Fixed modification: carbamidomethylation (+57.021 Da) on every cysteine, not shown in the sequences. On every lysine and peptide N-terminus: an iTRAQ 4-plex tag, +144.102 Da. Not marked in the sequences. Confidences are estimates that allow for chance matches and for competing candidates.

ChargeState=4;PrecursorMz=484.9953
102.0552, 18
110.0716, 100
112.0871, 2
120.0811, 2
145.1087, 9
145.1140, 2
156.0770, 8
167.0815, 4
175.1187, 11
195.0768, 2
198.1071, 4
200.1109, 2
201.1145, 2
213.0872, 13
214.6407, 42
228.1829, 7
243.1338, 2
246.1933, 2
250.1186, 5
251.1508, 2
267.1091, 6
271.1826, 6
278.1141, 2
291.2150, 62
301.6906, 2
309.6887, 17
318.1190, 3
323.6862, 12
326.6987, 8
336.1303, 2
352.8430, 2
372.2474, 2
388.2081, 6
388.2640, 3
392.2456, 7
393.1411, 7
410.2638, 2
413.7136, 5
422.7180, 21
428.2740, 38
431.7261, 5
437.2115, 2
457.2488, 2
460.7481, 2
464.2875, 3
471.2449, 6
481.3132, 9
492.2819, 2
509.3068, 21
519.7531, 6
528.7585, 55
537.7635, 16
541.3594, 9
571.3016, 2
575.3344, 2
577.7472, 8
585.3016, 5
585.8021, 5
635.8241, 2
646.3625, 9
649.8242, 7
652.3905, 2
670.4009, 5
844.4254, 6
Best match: RAHHES(ph)PDLELHK 0.99
Calculated mass: 1935.9560 Da | Share of listed intensity explained: 79% | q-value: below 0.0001 | From protein: BUD13 homolog (Bud13, Q8R149) | Residues: 292-304 | Protein's organism: Mus musculus | Precursor neutral mass: 1935.952 Da
Peak annotations: 102.06 immonium E; 110.07 immonium H; 112.09 immonium R-NH3; 145.11 intact tag; 213.09 int(PD); 214.64 y2++; 243.13 int(LE); 251.15 int(LH); 267.11 int(HE); 271.18 y3++; 291.22 y1; 323.69 b4++; 326.70 y4-H2O++; 372.25 b2; 388.21 b5++; 392.25 y5++; 410.26 y2-H2O; 422.72 b6-H3PO4++; 428.27 y2; 471.24 b7-H3PO4++; 481.31 a3; 492.28 b3-NH3; 509.31 b3; 528.76 b8-H3PO4++; 541.36 y3; 577.75 b8++; 585.30 b9-H3PO4++; 585.80 b9-H3PO4++ 13C; 646.36 b4; 649.82 b10-H3PO4++; 652.39 y4-H2O; 670.40 y4; 844.43 b6-H3PO4

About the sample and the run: Source organism: Mus musculus. Sample details: material: primary astrocytes; extract: singly phosphorylated peptides; fraction: 2. Proteolysis was carried out with trypsin. Mass spectrometer: Q Exactive.